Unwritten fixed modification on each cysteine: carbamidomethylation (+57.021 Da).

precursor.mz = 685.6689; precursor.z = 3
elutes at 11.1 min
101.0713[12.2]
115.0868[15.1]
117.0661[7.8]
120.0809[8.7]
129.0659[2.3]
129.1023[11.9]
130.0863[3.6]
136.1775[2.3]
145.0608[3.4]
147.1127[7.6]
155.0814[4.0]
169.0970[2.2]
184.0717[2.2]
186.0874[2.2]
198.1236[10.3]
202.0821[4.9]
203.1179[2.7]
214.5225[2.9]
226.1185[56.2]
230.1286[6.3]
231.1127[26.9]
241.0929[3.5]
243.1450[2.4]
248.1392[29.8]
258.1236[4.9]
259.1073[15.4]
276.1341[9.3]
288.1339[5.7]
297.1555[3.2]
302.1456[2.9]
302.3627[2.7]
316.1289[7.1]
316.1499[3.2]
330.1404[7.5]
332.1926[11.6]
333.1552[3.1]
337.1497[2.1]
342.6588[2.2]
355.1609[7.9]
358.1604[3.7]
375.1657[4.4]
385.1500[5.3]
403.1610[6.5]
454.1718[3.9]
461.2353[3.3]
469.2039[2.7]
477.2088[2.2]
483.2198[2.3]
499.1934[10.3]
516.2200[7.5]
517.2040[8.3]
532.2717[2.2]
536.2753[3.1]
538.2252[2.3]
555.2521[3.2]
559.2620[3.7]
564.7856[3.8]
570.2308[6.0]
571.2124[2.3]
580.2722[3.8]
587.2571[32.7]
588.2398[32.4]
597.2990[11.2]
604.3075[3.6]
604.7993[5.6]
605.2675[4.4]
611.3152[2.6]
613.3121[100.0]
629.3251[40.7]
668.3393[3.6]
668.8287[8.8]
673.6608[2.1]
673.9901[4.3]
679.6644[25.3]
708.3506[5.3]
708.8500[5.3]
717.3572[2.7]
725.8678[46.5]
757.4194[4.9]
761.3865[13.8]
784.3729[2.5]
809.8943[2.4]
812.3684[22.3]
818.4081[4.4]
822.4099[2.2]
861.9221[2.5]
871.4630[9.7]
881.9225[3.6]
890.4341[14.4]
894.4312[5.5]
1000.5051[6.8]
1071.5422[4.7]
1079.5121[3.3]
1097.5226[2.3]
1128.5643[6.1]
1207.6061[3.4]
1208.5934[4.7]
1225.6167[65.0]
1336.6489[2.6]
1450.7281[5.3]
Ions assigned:
- 613.3121: y12^2
- 1225.6167: y12
- 226.1185: int(PQ)
- 725.8678: y14^2
- 629.3251: y6
- 587.2571: b6-H2O
- 588.2398: b6-NH3
- 248.1392: a2
- 679.6644: parent-H2O^3
- 812.3684: b8-H2O
- 259.1073: b2-NH3
- 890.4341: y18^2
- 761.3865: y15^2
- 101.0713: a1
- 129.1023: y1-H2O
- 332.1926: y3
- 597.2990: int(PGAENK)
- 198.1236: int(PQ-CO)
- 871.4630: y8
- 276.1341: b2
- 668.8287: y13-NH3^2
- 120.0809: immonium F
- 517.2040: b5-NH3
- 355.1609: int(PGAE)
- 117.0661: int(GS-CO)
- 147.1127: y1
- 330.1404: int(GSNA)
- 516.2200: b5-H2O
- 316.1289: b3-NH3
- 1000.5051: y9
- 403.1610: b4-NH3
- 1128.5643: y11
- 604.7993: y12-NH3^2
- 1450.7281: y14
- 258.1236: b2-H2O
- 757.4194: y7
- 202.0821: int(SN)
- 1208.5934: y12-NH3
- 1071.5422: y10
- 818.4081: y16^2
- 605.2675: b6
- 155.0814: int(PG)
- 564.7856: y11^2
- 580.2722: int(PQPGAE)
- 130.0863: y1-NH3
- 604.3075: y12-H2O^2
- 668.3393: y13-H2O^2
- 1207.6061: y12-H2O
- 145.0608: int(GS)
- 461.2353: y4
- 297.1555: int(APQ)
- 536.2753: y10^2
- 333.1552: b3
- 717.3572: y14-NH3^2
- 469.2039: int(PGAEN)
- 1336.6489: y13-NH3
- 611.3152: y6-H2O
- 861.9221: y17^2
- 243.1450: int(NK)
- 809.8943: y16-NH3^2
- 483.2198: int(PAEGQ)
- 129.0659: int(GA)
- 186.0874: int(NA)
- 532.2717: y5
- 184.0717: int(SN-H2O)
- 169.0970: int(AP)
Assignment: QFGSNAPQPGAENKPAEGQK (firm)
PTMs: none | Elemental formula: C87H135N27O31 | Theoretical neutral mass: 2053.9817 Da | Matched intensity: 83% | Cleavages seen: 16 of 19 | From protein: Lpg2844 family Dot/Icm T4SS effector (JBJ86_04080, A0AAN5PEE5) | Organism: Legionella pneumophila | Order not fixed by the main ion series: Q1-F2, P7-Q8, G18-Q19

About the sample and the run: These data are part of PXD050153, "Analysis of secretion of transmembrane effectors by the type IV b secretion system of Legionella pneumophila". The sample originates from Legionella pneumophila. Proteolysis was carried out with trypsin. For these measurements the instrument was Q Exactive and fragmentation was done by HCD.